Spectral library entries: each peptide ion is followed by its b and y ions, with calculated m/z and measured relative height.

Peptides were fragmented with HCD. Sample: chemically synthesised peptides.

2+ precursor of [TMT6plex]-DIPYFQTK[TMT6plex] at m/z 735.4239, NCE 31
<peaks>
345.197 | 61.0 (b1)
376.276 | 13.0 (y1)
458.281 | 80.0 (b2)
477.323 | 16.0 (y2)
506.787 | 8.0 (y6 2+)
555.334 | 4.0 (b3)
563.329 | 4.0 (y7 2+)
605.382 | 14.0 (y3)
718.397 | 10.0 (b4)
752.450 | 16.0 (y4)
865.466 | 8.0 (b5)
915.514 | 7.0 (y5)
993.524 | 7.0 (b6)
1012.567 | 100.0 (y6)
1094.572 | 4.0 (b7)
1125.651 | 14.0 (y7)
</peaks>

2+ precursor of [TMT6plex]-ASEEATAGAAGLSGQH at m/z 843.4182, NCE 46
<peaks>
156.077 | 100.0 (y1)
301.207 | 20.0 (b1)
341.157 | 5.0 (y3)
388.239 | 14.0 (b2)
428.189 | 3.0 (y4)
517.282 | 29.0 (b3)
646.325 | 47.0 (b4)
717.362 | 32.0 (b5)
818.409 | 22.0 (b6)
889.446 | 10.0 (b7)
946.468 | 22.0 (b8)
1017.505 | 9.0 (b9)
1088.542 | 4.0 (b10)
1145.564 | 3.0 (b11)
</peaks>

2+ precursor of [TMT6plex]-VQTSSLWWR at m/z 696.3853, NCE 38
<peaks>
175.119 | 100.0 (y1)
329.239 | 69.0 (b1)
361.198 | 19.0 (y2)
457.297 | 32.0 (b2)
547.278 | 10.0 (y3)
558.345 | 14.0 (b3)
645.377 | 21.0 (b4)
660.362 | 9.0 (y4)
732.409 | 72.0 (b5)
747.394 | 7.0 (y5)
834.426 | 15.0 (y6)
845.493 | 94.0 (b6)
935.473 | 25.0 (y7)
1031.572 | 38.0 (b7)
1063.532 | 54.0 (y8)
1217.652 | 17.0 (b8)
</peaks>

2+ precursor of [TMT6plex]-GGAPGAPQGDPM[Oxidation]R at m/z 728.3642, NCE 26
<peaks>
175.119 | 3.0 (y1)
287.192 | 2.0 (b1)
344.213 | 2.0 (b2)
415.250 | 19.0 (b3)
419.207 | 97.0 (y3)
640.362 | 12.0 (b6)
816.367 | 4.0 (y7)
865.473 | 2.0 (b8)
1037.521 | 100.0 (b10)
1041.478 | 9.0 (y10)
1281.609 | 1.0 (b12)
</peaks>

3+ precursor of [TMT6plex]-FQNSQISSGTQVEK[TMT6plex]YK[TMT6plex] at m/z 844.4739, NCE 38
<peaks>
376.276 | 75.0 (y1)
377.239 | 68.0 (b1)
448.802 | 50.0 (y3 2+)
505.297 | 60.0 (b2)
513.323 | 16.0 (y4 2+)
539.339 | 58.0 (y2)
562.858 | 23.0 (y5 2+)
619.340 | 49.0 (b3)
626.887 | 16.0 (y6 2+)
677.411 | 13.0 (y7 2+)
705.922 | 15.0 (y8 2+)
706.372 | 38.0 (b4)
749.438 | 17.0 (y9 2+)
792.953 | 35.0 (y10 2+)
834.431 | 100.0 (b5)
849.496 | 13.0 (y11 2+)
896.597 | 28.0 (y3)
913.525 | 8.0 (y12 2+)
947.515 | 36.0 (b6)
957.041 | 10.0 (y13 2+)
997.041 | 14.0 (b14 2+)
1014.062 | 11.0 (y14 2+)
1025.640 | 34.0 (y4)
1034.547 | 17.0 (b7)
1078.092 | 10.0 (y15 2+)
1078.573 | 13.0 (b15 2+)
1121.579 | 10.0 (b8)
1124.708 | 18.0 (y5)
1279.648 | 5.0 (b10)
1410.836 | 7.0 (y8)
1497.868 | 5.0 (y9)
1584.900 | 7.0 (y10)
</peaks>